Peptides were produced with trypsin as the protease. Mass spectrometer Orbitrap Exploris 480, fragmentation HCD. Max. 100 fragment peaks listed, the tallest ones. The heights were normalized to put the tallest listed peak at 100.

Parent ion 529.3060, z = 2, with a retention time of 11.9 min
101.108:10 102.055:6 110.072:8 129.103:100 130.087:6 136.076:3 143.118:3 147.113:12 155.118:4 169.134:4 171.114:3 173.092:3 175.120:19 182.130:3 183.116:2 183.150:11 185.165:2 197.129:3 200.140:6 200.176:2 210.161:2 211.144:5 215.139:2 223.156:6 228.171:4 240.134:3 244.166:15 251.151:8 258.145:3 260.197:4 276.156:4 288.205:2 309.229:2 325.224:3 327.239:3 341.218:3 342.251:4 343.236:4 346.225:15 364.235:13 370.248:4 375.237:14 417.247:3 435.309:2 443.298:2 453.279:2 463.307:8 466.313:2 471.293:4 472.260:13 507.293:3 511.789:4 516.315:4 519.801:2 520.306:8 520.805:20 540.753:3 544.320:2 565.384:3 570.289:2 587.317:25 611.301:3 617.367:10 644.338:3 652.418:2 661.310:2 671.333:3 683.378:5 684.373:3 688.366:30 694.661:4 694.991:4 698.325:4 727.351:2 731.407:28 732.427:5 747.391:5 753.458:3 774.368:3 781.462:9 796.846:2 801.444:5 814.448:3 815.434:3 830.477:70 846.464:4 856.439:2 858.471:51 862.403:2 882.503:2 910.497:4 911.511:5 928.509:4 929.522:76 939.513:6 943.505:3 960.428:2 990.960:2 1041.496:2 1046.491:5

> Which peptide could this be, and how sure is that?
KAGITPDSIR
Assignment confidence: confident, 99%
Close rivals: n/a

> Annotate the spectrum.
101.108 = a1 | 175.120 = y1 | 182.130 = b2-H2O | 183.116 = b2-NH3 | 200.140 = b2 | 240.134 = b3-NH3 | 288.205 = y2 | 342.251 = a4 | 370.248 = b4 | 375.237 = y3 | 443.298 = a5 | 453.279 = b5-H2O | 471.293 = b5 | 520.306 = parent-H2O 2+ | 570.289 = y5-NH3 | 587.317 = y5 | 671.333 = y6-NH3 | 683.378 = b7 | 688.366 = y6 | 801.444 = y7 | 858.471 = y8
Likely co-fragmented peptide: RLPVVSEEK [z=2] - 147.113 = y1 | 276.156 = y2 | 466.313 = b4 | 565.384 = b5 | 652.418 = b6 | 781.462 = b7 | 910.497 = b8